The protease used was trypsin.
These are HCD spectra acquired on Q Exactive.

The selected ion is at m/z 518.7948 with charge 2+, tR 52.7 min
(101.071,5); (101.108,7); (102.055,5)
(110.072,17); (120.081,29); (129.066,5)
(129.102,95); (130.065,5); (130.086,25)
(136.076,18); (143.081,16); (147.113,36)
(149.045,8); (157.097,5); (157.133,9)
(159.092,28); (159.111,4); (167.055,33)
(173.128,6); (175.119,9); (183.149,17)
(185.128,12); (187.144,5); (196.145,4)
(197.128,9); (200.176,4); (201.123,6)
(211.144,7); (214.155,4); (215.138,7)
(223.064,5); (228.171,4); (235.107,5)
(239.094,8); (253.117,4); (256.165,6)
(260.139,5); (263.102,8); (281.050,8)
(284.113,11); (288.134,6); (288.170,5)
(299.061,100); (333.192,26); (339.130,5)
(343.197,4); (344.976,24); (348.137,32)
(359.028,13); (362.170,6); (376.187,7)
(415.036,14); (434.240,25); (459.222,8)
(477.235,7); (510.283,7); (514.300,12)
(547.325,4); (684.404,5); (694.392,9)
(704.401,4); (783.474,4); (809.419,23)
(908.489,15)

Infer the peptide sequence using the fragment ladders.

The neutral mass of the precursor (m/z 518.7948, 2+) is 1035.575 Da.

y series, read from the C-terminus, beginning at water plus a proton (19.018):
y1 147.113: +128.095 = K
y2 333.192: +186.079 = W
y3 434.240: +101.048 = T
y4 547.325: +113.085 = L/I
y5 694.392: +147.067 = F
y6 809.419: +115.027 = D
y7 908.489: +99.070 = V
Between the last y ion and the whole peptide (MH+): 128.09 = K

In the b series, reading runs from the N-terminus and begins at a proton (1.007):
b2 228.171: +227.164 = maybe K + V; order not shown
b3 343.197: +115.026 = D
b(n) 704.401: +361.204 = an unresolved gap
Gap from the last b ion to MH+ - H2O: 314.17 = maybe K + W; order not shown

The peptide in the match is KVDFITWK, at 1035.575 Da by calculation. The ladders do not distinguish L from I.

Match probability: 99%
Marked peaks: [(129.102, "y1-H2O"), (147.113, "y1"), (120.081, "immonium F"), (159.092, "immonium W"), (333.192, "y2"), (434.240, "y3"), (130.086, "y1-NH3"), (809.419, "y6"), (908.489, "y7"), (694.392, "y5"), (101.108, "a1"), (211.144, "b2-NH3"), (477.235, "internal DFIT"), (376.187, "internal DFI"), (510.283, "precursor-NH3 2+"), (362.170, "internal VDF"), (704.401, "b6"), (343.197, "b3"), (200.176, "a2"), (547.325, "y4"), (228.171, "b2")]